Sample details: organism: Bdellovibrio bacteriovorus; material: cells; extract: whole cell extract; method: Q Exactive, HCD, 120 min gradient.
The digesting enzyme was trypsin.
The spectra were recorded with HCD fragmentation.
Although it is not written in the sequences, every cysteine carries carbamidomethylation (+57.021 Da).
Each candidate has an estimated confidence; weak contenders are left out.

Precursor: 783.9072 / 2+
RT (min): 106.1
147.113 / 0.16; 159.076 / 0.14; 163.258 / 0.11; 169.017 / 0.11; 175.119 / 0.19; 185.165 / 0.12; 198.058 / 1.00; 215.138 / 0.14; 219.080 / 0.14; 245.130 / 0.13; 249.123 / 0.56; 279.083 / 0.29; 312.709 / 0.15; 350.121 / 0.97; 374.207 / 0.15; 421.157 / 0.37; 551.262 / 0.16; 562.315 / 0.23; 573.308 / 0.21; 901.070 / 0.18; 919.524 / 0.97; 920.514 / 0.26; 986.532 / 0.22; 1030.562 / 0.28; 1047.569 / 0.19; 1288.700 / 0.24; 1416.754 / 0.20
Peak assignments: 147.11 (y1 +K), 562.32 (y6), 919.52 (y9 +PFI), 279.08 (b2 +M[Oxidation]M), 350.12 (b3 +A), 421.16 (b4 +A), 1030.56 (y10-NH3), 245.13 (int. PF)
Top hit: M[Oxidation]MAAVQPFISGAISK
Estimated confidence: 0.55
Alternative assignments: MM[Oxidation]AAVQPFISGAISK (0.45)
From protein: Vitamin B12-dependent ribonucleotide reductase (nrdJ, Q6MNP6); Protein positions: 662-676; Precursor neutral mass: 1565.800 Da